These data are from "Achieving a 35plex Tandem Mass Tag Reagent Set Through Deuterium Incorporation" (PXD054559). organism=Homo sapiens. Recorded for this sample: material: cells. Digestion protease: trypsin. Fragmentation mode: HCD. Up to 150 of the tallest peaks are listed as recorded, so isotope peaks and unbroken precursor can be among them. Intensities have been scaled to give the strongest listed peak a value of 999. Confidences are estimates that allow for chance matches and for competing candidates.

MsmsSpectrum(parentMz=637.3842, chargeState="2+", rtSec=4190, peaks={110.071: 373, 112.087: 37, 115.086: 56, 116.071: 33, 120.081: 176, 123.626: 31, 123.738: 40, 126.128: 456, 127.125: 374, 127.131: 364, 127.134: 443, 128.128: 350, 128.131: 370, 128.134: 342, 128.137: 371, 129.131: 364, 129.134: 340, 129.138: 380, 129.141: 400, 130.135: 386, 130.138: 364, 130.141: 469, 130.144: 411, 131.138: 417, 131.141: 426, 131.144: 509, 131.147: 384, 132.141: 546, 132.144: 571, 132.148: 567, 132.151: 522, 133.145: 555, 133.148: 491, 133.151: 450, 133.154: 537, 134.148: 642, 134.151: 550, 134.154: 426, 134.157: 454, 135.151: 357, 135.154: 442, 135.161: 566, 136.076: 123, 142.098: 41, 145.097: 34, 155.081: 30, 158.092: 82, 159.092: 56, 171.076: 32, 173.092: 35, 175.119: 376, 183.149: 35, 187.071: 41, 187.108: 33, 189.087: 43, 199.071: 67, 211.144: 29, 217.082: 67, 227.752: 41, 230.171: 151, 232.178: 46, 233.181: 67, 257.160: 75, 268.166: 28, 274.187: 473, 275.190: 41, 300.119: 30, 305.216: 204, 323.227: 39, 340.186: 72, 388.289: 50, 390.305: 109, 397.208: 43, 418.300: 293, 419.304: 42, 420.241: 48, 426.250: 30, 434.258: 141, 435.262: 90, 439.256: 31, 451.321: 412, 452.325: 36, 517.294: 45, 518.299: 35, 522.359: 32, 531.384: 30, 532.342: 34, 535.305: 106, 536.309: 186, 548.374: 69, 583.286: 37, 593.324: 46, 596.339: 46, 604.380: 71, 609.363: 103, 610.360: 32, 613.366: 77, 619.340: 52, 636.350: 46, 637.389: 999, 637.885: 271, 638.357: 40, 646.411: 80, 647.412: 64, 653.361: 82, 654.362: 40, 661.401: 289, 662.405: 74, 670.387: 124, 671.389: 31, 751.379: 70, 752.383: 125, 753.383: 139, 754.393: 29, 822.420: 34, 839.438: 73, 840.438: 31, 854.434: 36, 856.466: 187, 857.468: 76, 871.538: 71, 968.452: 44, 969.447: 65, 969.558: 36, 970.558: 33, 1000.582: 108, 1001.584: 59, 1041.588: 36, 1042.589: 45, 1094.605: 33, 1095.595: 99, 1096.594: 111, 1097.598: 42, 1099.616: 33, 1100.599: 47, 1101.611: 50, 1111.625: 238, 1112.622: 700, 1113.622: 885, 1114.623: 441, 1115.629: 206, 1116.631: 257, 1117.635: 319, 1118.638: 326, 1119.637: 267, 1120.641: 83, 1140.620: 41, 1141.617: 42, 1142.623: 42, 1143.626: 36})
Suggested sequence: [+304.2071]-LWGPLEVR
Assignment confidence: 99%
Modifications: a TMTpro tag on the N-terminus | Formula: C54[13C]7H97N13[15N]2O14 | Calculated mass: 1272.7515 Da | Error: +1.8 ppm | Matched intensity: 66% | Bonds covered: 6 of 7 | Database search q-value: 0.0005 | Taxon: Homo sapiens | Measured neutral mass: 1272.754 Da
Ion assignments: R-NH3 immonium at 112.087 | tag reporter at 126.128 | tag reporter at 127.125 | tag reporter at 127.131 | tag reporter at 127.134 | tag reporter at 128.128 | tag reporter at 128.131 | tag reporter at 128.134 | tag reporter at 128.137 | tag reporter at 129.131 | tag reporter at 129.134 | tag reporter at 129.138 | tag reporter at 129.141 | tag reporter at 130.135 | tag reporter at 130.138 | tag reporter at 130.141 | tag reporter at 130.144 | tag reporter at 131.138 | tag reporter at 131.141 | tag reporter at 131.144 | tag reporter at 131.147 | tag reporter at 132.141 | tag reporter at 132.144 | tag reporter at 132.148 | tag reporter at 132.151 | tag reporter at 133.145 | tag reporter at 133.148 | tag reporter at 133.151 | tag reporter at 133.154 | tag reporter at 134.148 | tag reporter at 134.151 | tag reporter at 134.154 | tag reporter at 134.157 | tag reporter at 135.151 | tag reporter at 135.154 | tag reporter at 135.161 | y1-NH3 at 158.092 | W immonium at 159.092 | y1 at 175.119 | y2-NH3 at 257.160 | internal GPL at 268.166 | y2 at 274.187 | y2 13C at 275.190 | tag ion at 305.216 | internal PLE at 340.186 | a1 at 390.305 | internal GPLE at 397.208 | b1 at 418.300 | b1 13C at 419.304 | internal PLEV at 439.256 | y5-NH3 at 596.339 | b2 at 604.380 | y5 at 613.366 | y6-NH3 at 653.361 | y6-NH3 13C at 654.362 | b3 at 661.401 | b3 13C at 662.405 | y6 at 670.387 | y6 13C at 671.389 | y7-NH3 at 839.438 | y7-NH3 13C at 840.438 | y7 at 856.466 | y7 13C at 857.468 | b5 at 871.538 | b6 at 1000.582 | b6 13C at 1001.584